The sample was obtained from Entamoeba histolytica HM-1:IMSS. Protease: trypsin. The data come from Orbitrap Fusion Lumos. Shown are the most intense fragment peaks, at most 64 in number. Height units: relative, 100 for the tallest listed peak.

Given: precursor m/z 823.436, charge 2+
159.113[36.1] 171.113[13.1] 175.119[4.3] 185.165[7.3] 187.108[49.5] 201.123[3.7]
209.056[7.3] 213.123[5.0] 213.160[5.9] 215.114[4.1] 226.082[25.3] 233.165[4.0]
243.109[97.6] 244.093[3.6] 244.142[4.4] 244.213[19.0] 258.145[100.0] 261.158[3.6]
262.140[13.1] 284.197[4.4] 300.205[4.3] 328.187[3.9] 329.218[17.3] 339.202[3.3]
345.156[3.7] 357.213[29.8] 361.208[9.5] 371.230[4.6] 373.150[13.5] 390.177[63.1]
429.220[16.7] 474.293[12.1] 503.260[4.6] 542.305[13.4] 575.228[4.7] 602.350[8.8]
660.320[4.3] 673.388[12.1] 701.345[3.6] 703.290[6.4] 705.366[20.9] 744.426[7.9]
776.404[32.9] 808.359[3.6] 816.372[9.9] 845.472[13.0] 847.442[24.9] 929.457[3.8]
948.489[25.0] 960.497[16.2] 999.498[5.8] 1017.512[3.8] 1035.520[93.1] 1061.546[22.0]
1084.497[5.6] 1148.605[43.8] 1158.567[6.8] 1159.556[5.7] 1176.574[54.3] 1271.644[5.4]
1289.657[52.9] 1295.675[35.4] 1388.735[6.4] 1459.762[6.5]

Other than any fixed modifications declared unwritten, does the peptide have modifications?
The answer is no.

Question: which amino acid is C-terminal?
K = lysine.

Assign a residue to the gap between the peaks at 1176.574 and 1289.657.
The distance between the peaks is 113.083, which fits the residue mass of leucine or isoleucine (L/I), 113.084.

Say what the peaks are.
y(2) +DK: 262.140
y(3) +V: 361.208
y(4) +I: 474.293
y(5) +Q: 602.350
y(6) +A: 673.388
y(7) +A: 744.426
y(8) +T: 845.472
y(9) +D: 960.497
y(10) +T: 1061.546
y(11) +D: 1176.574
y(12) +L: 1289.657
y(13) +V: 1388.735
y(14) +A: 1459.762
b(2) +SV: 187.108
b(3) +A: 258.145
b(4) +V: 357.213
y(11)-H2O: 1158.567
y(11)-NH3: 1159.556
y(12)-H2O: 1271.644
b(4)-H2O: 339.202
a(2): 159.113
a(4): 329.218
internal VA: 171.113
internal VL-CO: 185.165
internal VL: 213.160
internal AVL: 284.197
internal VLD: 328.187

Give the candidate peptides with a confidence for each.
SVAVLDTDTAAQIVDK
Confidence in the match: 0.99

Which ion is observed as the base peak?
The identity of the m/z 258.145 peak is b(3): the first 3 residues (SVA), charge 1+.